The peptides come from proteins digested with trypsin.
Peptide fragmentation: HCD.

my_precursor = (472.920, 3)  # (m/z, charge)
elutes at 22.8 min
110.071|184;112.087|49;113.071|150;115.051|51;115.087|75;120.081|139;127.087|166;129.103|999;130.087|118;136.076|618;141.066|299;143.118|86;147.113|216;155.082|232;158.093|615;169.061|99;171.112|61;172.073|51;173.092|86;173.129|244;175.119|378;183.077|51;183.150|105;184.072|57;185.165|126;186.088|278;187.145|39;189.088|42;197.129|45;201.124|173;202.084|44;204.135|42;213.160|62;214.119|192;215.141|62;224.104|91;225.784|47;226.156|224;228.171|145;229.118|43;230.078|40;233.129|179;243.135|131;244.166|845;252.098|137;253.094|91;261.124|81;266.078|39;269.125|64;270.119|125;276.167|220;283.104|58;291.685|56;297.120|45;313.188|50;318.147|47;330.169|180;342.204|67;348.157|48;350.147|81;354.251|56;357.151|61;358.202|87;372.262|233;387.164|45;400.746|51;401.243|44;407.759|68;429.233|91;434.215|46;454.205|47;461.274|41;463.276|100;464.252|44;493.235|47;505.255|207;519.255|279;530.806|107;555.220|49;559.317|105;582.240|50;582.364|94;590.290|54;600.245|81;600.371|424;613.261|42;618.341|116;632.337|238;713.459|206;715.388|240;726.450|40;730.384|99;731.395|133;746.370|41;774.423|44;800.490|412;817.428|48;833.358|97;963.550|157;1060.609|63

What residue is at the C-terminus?
K, lysine.

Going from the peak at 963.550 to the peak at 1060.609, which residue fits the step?
Taking the difference yields 97.059, in agreement with proline (P), residue mass 97.053.

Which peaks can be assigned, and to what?
y1-H2O (129.10), y1-NH3 (130.09), Imm-Y (136.08), y1 (147.11), a2 (158.09), b2-NH3 (169.06), b2 (186.09), y2-H2O (226.16), y2 (244.17), NGP internal (269.13), b3-NH3 (283.10), y5-H2O++ (291.69), GPY internal (318.15), SLE internal (330.17), LEV internal (342.20), PYS internal (348.16), y3-H2O (354.25), b4 (357.15), y3 (372.26), y7++ (400.75), SLEV internal (429.23), b5 (454.21), y9++ (530.81), y10++ (559.32), y5-H2O (582.36), b6-NH3 (600.25), y5 (600.37), y6 (713.46), y7 (800.49), y8 (963.55), y9 (1060.61)

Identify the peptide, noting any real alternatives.
NANGPYSLEVKPK (99%)

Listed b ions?
b2, b4 and b5.

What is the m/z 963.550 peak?
The ion y8 accounts for m/z 963.550: the last 8 residues (YSLEVKPK), charge 1+.

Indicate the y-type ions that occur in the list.
y1, y2, y3, y5, y6, y7, y8, y9 and y10.

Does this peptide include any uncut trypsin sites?
No missed cleavages.